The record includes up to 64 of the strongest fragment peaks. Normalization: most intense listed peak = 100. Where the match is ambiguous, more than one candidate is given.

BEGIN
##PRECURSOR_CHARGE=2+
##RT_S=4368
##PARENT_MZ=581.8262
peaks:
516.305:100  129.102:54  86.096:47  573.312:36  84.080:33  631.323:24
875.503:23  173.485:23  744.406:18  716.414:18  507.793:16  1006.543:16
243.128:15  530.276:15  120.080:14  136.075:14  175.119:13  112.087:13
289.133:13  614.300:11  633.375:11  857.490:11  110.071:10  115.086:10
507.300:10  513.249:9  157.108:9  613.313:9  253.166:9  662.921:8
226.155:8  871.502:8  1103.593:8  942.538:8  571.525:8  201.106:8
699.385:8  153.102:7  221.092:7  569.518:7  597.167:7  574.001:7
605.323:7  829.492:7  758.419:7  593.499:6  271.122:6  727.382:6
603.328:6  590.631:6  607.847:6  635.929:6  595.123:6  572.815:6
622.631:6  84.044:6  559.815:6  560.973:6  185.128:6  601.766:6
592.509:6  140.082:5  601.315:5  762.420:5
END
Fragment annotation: 633.375 y5, 762.420 y6, 875.503 y7, 1006.543 y8, 530.276 b4, 631.323 b5, 744.406 b6, 857.490 b7, 507.300 b8^2, 289.133 y2-17, 271.122 b2-17, 513.249 b4-17, 613.313 b5-18, 614.300 b5-17, 727.382 b6-17, 603.328 a5, 716.414 a6, 829.492 a7, 572.815 prec-18^2, 573.312 prec-17^2, 84.044 E-18 immonium, 86.096 L/I immonium, 112.087 R-17 immonium
Leading candidate: RMLETILRM
Certainty: 99%
Modified residues: none
Elemental formula: C49H91N15O13S2
Monoisotopic mass: 1161.6362 Da
Mass error: +1.4 ppm
Intensity explained: 39%
Neutral mass: 1161.638 Da
Order not fixed by the main ion series: none

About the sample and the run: Origin (species): Homo sapiens. Sample conditions: run type: fraction series; strain: SK-N-MC expressing HLA-A*02:01; material: cells; health: Ewing sarcoma; treatment: interferon gamma; dose: 100 IU/mL; time: 24 h; extract: HLA class I peptides (bb7.2 immunoprecipitation); fraction: 9. No enzymatic digestion preceded the measurement of these peptides. Fragmentation was carried out by HCD, with Orbitrap Fusion as the instrument.